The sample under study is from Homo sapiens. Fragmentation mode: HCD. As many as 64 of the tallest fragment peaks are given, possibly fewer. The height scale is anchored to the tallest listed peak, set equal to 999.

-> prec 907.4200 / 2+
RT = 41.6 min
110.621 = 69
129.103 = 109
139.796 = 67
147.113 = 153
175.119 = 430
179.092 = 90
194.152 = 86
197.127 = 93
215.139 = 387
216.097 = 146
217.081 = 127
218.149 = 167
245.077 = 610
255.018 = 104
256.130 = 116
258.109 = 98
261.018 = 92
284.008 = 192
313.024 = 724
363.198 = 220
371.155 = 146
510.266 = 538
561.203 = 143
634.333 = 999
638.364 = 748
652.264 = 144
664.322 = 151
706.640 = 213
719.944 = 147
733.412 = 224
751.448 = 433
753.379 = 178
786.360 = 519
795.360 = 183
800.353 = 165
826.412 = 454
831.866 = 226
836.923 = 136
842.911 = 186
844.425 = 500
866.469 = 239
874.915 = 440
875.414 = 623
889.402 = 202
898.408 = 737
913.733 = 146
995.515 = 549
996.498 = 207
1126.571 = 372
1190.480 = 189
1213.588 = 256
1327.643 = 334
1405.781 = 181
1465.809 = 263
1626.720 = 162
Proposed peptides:
1. EIDENSMEDIKFSTR [0.99]
PTMs: none | Calculated mass: 1812.8200 Da | Precursor mass error: +3.0 ppm | Share of listed intensity explained: 40% | Source protein: Chloride intracellular channel protein 4 (CLIC4, Q9Y696) | Observed mass: 1812.825 Da
Identified fragments: 175.12 = y1 | 215.14 = a2 | 363.20 = y3 | 510.27 = y4 | 638.36 = y5 | 664.32 = y11²⁺ | 751.45 = y6 | 786.36 = y13²⁺ | 842.91 = y14²⁺ | 866.47 = y7 | 898.41 = parent-H2O²⁺ | 995.52 = y8 | 1126.57 = y9 | 1213.59 = y10 | 1327.64 = y11